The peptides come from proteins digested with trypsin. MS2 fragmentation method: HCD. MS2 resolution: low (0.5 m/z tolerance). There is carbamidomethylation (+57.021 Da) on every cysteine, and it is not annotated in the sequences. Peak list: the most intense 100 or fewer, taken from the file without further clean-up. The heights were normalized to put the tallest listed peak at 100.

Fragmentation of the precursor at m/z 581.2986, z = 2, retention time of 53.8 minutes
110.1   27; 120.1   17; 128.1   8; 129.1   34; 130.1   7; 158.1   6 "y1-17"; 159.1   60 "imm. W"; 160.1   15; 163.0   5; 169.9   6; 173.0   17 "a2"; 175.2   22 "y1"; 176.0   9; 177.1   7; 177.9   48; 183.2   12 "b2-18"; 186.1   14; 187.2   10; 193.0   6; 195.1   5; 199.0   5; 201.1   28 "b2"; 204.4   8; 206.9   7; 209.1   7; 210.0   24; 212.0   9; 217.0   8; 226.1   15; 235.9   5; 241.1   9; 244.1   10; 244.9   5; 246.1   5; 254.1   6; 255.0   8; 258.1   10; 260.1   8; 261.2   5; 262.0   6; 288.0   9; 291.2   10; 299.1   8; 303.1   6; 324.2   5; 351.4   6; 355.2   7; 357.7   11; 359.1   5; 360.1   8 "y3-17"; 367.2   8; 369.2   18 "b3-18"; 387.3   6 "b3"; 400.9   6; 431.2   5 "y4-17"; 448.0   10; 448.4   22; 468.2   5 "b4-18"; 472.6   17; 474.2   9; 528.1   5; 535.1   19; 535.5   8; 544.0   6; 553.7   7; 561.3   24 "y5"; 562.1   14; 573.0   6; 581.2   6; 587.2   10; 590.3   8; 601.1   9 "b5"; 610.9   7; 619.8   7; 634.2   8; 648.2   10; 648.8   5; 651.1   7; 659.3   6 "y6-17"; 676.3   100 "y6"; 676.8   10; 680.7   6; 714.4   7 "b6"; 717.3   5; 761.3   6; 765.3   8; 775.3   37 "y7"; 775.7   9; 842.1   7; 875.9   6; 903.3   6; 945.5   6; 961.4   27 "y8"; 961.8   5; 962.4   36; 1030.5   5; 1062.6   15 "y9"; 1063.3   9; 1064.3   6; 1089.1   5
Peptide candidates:
1. VTWVDLASDR [99%]
Modified residues: none
Calculated mass: 1160.5826 Da
Precursor error: +0.1 ppm
Cleavages seen: 7 of 9
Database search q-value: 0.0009
Measured neutral mass: 1160.583 Da
Order taken from the database: A7-D9